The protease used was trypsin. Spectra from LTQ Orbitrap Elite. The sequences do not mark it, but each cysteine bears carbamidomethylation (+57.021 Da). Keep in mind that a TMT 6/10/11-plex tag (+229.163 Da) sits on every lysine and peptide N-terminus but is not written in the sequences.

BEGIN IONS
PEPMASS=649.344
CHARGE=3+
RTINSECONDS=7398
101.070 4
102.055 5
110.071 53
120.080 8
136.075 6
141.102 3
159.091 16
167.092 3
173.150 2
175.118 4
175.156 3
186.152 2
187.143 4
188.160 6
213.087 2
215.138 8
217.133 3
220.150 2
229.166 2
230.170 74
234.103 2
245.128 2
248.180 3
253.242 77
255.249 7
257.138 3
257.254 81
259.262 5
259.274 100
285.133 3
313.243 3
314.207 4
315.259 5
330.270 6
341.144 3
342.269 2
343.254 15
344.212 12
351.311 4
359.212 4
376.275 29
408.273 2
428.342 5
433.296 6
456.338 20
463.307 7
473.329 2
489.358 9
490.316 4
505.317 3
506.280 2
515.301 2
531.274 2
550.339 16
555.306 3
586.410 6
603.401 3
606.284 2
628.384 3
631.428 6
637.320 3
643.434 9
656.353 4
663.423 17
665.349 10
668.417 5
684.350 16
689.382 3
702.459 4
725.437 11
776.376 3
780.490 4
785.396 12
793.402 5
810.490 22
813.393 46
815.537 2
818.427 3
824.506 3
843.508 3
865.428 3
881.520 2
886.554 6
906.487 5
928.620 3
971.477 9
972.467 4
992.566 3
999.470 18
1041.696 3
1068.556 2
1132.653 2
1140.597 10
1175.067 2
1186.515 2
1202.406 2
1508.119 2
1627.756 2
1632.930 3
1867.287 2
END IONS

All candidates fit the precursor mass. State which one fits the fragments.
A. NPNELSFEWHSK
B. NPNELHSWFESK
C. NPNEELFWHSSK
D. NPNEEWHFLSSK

Choose D, NPNEEWHFLSSK. Count of matched b and y ions: 5 for A, 5 for B, 7 for C and 10 for D.

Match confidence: confident
Fragment matches: imm. E 102.055, imm. H 110.071, imm. F 120.080, imm. W 159.091, whole tag 230.170, int(PNE) 341.144, b1 344.212, y1 376.275, y2 463.307, y3 550.339, b3 555.306, a4 656.353, y4 663.423, b4 684.350, a5 785.396, y5 810.490, b5 813.393, a6 971.477, b6 999.470